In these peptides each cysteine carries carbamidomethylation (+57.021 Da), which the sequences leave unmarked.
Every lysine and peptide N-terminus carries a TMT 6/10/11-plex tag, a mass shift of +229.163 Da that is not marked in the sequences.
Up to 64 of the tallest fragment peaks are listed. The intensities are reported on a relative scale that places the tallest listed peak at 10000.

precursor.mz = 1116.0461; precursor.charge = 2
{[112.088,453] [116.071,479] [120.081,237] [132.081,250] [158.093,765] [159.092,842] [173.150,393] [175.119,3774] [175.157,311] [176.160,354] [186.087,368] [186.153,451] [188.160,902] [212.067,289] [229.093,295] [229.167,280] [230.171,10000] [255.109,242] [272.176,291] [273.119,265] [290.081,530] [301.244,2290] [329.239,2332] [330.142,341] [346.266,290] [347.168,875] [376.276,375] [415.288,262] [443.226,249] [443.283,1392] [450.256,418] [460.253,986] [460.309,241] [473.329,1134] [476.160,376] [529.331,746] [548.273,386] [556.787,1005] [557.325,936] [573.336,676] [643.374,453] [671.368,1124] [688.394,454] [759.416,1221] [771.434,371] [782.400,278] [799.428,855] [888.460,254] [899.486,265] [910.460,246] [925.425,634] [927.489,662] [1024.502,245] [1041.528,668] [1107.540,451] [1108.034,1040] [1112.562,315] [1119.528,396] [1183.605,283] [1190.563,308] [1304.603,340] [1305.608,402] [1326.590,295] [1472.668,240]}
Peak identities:
m/z 175.119: y1+ +R
m/z 347.168: y3+ +GD
m/z 460.253: y4+ +L
m/z 573.336: y5+ +L
m/z 759.416: y6+ +W
m/z 888.460: y7+ +E
m/z 1119.528: y9+ +AC
m/z 1190.563: y10+ +A
m/z 1304.603: y11+ +N
m/z 329.239: b1+ +V
m/z 443.283: b2+ +N
m/z 557.325: b3+ +N
m/z 671.368: b4+ +N
m/z 799.428: b5+ +Q
m/z 927.489: b6+ +Q
m/z 1041.528: b7+ +N
m/z 1112.562: b8+ +A
m/z 1183.605: b9+ +A
m/z 1472.668: b11+ +CE
m/z 158.093: y1-NH3+
m/z 273.119: y2-NH3+
m/z 330.142: y3-NH3+
m/z 443.226: y4-NH3+
m/z 782.400: b5-NH3+
m/z 910.460: b6-NH3+
m/z 1024.502: b7-NH3+
m/z 301.244: a1+
m/z 415.288: a2+
m/z 529.331: a3+
m/z 643.374: a4+
m/z 771.434: a5+
m/z 899.486: a6+
m/z 1107.540: prec-NH3++
m/z 186.087: internal-NA
m/z 229.093: internal-NN
m/z 290.081: internal-CE
m/z 476.160: internal-CEW
m/z 112.088: imm R-NH3
m/z 159.092: imm W
m/z 230.171: whole tag
m/z 1108.034: prec-NH3++ M+1
m/z 1305.608: y11+ M+1
Assignment: VNNNQQNAACEWLLGDR
Match probability: 0.99
Modified residues: only the fixed ones
Elemental formula: C90[13C]4H148N29[15N]O31S
Theoretical neutral mass: 2230.0752 Da
Precursor error: +1.1 ppm
Share of listed intensity explained: 80%
Bonds covered: 15 of 16
From protein: Ubiquitin-associated domain-containing protein 1 (Ubac1, Q8VDI7)
Position in protein: 317-333

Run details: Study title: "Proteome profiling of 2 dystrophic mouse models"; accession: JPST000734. The analysed material came from Mus musculus. Digestion protease: trypsin. The mass spectrometer used was Q Exactive, with HCD as the fragmentation method.